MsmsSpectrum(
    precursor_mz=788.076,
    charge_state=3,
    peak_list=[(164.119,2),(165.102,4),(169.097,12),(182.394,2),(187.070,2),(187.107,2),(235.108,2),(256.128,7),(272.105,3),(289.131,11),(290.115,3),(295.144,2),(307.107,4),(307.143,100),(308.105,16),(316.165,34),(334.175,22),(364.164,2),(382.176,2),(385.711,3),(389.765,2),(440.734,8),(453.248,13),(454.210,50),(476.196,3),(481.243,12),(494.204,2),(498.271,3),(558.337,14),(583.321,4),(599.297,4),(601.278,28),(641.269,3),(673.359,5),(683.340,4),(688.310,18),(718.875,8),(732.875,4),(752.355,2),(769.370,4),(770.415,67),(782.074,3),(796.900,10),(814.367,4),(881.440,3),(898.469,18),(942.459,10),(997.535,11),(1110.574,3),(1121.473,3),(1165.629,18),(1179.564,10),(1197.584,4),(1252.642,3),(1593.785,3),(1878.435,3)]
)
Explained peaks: {"y7": 770.415, "y11": 1165.629, "y8": 898.469, "y5": 558.337, "y9": 997.535, "b9": 942.459, "b16++": 796.900, "b12-H2O": 1179.564, "y8-H2O++": 440.734, "int PAS": 256.128, "y6": 673.359, "b15++": 732.875, "b8": 814.367, "b12": 1197.584, "y11++": 583.321, "b14++": 683.340, "b12++": 599.297, "y12": 1252.642, "y8-NH3": 881.440, "precursor-H2O+++": 782.074, "y7++": 385.711, "b2": 187.070}
Candidate peptides: {"EGLGDRGEKPASPAVQPDAALQR": "very likely"}
Mods: none
Formula: C99H164N32O35
Calculated monoisotopic mass: 2361.2037 Da
Explained intensity: 36%
Bonds covered: 10 of 22
Source protein: Receptor-type tyrosine-protein phosphatase-like N (PTPRN, Q16849)
Protein positions: 315-337
Neutral mass: 2361.206 Da
Order taken from the database: E1-G2, L3-E8, P10-A11, P13-A14, A19-R23

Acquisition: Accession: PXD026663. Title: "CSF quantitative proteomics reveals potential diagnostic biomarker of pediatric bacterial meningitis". The sample analysed here came from Homo sapiens. The peptides result from digestion with trypsin. MS/MS acquired on Q Exactive. Fragments with a clear isotope pattern were recalculated as singly charged ions.